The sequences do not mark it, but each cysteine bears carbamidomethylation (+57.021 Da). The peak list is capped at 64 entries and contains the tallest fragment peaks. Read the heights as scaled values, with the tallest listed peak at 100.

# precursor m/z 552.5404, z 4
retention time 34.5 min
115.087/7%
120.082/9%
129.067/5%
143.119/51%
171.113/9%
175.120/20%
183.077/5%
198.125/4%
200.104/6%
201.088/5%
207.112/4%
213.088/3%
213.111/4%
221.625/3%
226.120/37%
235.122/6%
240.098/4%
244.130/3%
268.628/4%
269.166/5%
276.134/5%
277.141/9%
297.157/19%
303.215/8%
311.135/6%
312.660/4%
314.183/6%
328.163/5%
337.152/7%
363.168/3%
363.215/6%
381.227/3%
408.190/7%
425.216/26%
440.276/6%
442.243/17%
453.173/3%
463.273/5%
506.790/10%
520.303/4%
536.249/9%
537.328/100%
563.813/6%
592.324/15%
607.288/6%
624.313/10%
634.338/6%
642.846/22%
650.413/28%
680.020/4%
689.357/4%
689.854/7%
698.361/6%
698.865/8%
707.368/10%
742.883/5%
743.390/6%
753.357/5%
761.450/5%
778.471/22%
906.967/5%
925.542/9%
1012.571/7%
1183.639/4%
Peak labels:
m/z 175.12: y1
m/z 303.22: y2
m/z 440.28: y3
m/z 537.33: y4
m/z 269.17: y4^2
m/z 650.41: y5
m/z 778.47: y6
m/z 925.54: y7
m/z 463.27: y7^2
m/z 1012.57: y8
m/z 506.79: y8^2
m/z 563.81: y9^2
m/z 1183.64: y10
m/z 592.32: y10^2
m/z 642.85: y11^2
m/z 707.37: y12^2
m/z 742.88: y13^2
m/z 171.11: b2
m/z 520.30: y4-NH3
m/z 761.45: y6-NH3
m/z 381.23: y6-NH3^2
m/z 634.34: y11-NH3^2
m/z 698.36: y12-H2O^2
m/z 143.12: a2
m/z 183.08: internal AE-H2O
m/z 198.13: internal PQ-CO
m/z 200.10: internal QA
m/z 201.09: internal AE
m/z 226.12: internal PQ
m/z 235.12: internal PH
m/z 276.13: internal FQ
m/z 297.16: internal PQA
m/z 328.16: internal QAQ
m/z 363.17: internal SFQ
m/z 363.22: internal PHK
m/z 425.22: internal PQAQ
m/z 624.31: internal PQAQQA
m/z 120.08: immonium F
m/z 698.87: y12-H2O^2 iso1
m/z 743.39: y13^2 iso1
Call: GIPQAQQAETGNSFQLPHKR (prob. 0.99)
Molecular formula: C95H151N31O30 | Precursor error: +3.7 ppm | Intensity explained: 79% | Source protein: Insulin-like peptide INSL5 (INSL5, Q9Y5Q6)

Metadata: The sample material stems from Homo sapiens. Method used for fragmentation: HCD.